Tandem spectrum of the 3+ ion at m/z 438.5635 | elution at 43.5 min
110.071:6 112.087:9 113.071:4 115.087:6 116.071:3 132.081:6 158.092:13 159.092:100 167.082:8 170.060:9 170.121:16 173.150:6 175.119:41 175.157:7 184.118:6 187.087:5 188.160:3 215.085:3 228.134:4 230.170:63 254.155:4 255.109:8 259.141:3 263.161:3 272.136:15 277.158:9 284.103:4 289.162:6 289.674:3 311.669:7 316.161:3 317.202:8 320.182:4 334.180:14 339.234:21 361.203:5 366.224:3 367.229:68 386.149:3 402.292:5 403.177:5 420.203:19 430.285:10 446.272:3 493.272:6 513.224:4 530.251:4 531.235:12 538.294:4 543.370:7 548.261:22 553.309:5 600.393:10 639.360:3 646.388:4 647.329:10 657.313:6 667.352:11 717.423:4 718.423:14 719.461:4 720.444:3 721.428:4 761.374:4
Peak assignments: {"y1": 175.119, "y2": 289.162, "y3": 420.203, "y4": 548.261, "y5": 647.329, "y6": 761.374, "b1": 367.229, "b1^2": 184.118, "b2": 553.309, "b2^2": 277.158, "b3": 667.352, "b3^2": 334.180, "y1-NH3": 158.092, "y2-NH3": 272.136, "y3-NH3": 403.177, "y4-H2O": 530.251, "y4-NH3": 531.235, "a1": 339.234, "a3": 639.360, "internal VQ": 228.134, "H immonium": 110.071, "R-NH3 immonium": 112.087, "W immonium": 159.092, "tag ion": 230.170}
Assignment: (tmt)-HWNVQMNR
Match probability: 99%
Modifications: a TMT 6/10/11-plex tag on the N-terminus | Elemental formula: C54[13C]4H89N18[15N]O14S | Mass error: +1.9 ppm | Explained intensity: 68% | Bonds covered: 7 of 7 | Source protein: Differentially expressed in FDCP 6 homolog (DEF6, Q9H4E7) | Residues: 542-549

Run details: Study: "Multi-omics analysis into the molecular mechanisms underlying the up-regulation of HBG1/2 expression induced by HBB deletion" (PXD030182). Source organism: Homo sapiens. Experimental condition: strain: HUDEP2; material: cells; mixed conditions: wild type and HBB knockout. The digest was prepared with trypsin. Note that the data were acquired on LTQ Orbitrap with HCD fragmentation.